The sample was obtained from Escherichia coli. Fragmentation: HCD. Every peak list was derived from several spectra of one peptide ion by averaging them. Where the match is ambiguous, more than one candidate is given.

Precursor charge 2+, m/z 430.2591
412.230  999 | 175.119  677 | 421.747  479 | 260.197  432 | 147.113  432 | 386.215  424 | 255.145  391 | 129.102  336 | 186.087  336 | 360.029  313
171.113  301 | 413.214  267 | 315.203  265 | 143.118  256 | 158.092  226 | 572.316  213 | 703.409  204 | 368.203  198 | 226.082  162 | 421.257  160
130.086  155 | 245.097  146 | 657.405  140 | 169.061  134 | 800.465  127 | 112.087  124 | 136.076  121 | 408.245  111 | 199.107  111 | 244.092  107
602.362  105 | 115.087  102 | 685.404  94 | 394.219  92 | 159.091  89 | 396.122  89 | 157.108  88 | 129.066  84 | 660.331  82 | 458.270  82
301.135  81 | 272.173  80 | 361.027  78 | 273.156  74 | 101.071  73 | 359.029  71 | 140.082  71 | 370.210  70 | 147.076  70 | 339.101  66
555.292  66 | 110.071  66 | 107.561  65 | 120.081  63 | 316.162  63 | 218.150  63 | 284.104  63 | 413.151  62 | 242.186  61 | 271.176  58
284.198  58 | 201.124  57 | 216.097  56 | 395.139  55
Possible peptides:
1) RTSLNLR (near certain)
Modified residues: none
Chemical formula: C35H66N14O11
Theoretical neutral mass: 858.5035 Da
Protein's organism: Escherichia coli
Stretches of unproven order: S3-L4
Interpreted peaks: imm(R-17) at 112.087; y1-18 at 157.108; y1-17 at 158.092; y1 at 175.119; y2-17 at 271.176; precursor-18^2+ at 421.257; precursor-17^2+ at 421.747; b4 at 458.270; b5-17 at 555.292; b5 at 572.316; y5 at 602.362; a6 at 657.405; b6 at 685.404; y6 at 703.409